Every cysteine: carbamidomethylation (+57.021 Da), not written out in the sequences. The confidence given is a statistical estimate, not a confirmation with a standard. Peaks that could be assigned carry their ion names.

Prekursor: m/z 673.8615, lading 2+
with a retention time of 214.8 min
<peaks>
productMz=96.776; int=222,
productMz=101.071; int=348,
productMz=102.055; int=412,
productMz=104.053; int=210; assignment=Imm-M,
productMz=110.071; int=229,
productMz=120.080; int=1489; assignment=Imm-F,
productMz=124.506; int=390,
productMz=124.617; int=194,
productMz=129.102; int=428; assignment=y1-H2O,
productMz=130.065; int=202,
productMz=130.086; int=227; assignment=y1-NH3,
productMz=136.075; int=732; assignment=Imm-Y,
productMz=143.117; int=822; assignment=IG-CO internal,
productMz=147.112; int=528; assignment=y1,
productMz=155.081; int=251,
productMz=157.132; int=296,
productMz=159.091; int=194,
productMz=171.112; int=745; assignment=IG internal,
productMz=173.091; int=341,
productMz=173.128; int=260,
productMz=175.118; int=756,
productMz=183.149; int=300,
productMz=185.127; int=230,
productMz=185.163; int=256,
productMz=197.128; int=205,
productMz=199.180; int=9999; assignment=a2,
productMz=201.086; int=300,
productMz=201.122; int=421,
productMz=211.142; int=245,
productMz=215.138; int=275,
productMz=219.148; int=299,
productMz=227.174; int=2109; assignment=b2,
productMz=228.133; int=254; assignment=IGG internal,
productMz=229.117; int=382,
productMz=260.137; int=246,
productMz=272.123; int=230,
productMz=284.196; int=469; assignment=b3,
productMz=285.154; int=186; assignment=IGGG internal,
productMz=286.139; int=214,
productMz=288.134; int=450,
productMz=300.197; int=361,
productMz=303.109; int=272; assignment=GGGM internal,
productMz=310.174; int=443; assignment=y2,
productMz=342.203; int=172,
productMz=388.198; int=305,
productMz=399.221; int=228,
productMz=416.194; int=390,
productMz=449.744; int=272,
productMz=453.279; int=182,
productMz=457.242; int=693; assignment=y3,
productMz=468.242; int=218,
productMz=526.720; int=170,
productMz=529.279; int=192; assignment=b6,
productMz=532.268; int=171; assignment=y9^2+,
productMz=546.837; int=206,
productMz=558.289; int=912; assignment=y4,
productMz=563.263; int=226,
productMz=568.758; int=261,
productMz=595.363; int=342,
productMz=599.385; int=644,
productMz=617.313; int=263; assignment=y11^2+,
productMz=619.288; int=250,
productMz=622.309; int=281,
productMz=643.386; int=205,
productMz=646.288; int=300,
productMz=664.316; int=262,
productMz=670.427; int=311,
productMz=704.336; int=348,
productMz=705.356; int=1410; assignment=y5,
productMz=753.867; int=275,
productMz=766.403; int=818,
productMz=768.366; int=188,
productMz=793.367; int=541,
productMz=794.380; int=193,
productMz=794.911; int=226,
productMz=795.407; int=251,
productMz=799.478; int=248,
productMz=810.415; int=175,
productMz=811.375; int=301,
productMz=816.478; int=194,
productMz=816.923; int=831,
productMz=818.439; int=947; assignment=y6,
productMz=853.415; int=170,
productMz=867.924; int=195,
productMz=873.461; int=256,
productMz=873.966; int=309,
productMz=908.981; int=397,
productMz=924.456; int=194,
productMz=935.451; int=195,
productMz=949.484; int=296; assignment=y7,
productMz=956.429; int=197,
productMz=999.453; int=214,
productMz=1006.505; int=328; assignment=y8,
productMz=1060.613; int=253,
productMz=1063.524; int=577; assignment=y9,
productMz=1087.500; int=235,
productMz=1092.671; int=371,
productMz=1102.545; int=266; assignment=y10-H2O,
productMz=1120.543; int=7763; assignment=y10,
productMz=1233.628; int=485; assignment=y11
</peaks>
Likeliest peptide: LIGGGMIFTFYK
Posterior probability: 0.99
Mods: none; Calculated mass: 1345.7104 Da; Cleavages seen: 11 of 11; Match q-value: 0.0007; Measured neutral mass: 1345.708 Da

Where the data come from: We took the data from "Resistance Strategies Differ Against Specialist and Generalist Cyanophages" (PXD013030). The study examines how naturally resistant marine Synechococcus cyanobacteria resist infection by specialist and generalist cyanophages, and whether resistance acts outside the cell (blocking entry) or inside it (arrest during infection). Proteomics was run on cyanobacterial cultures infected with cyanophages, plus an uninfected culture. The sample: organism: Synechococcus; treatment: cyanophage infection. The enzyme used for digestion was trypsin. For these measurements the instrument was Q Exactive and fragmentation was done by HCD.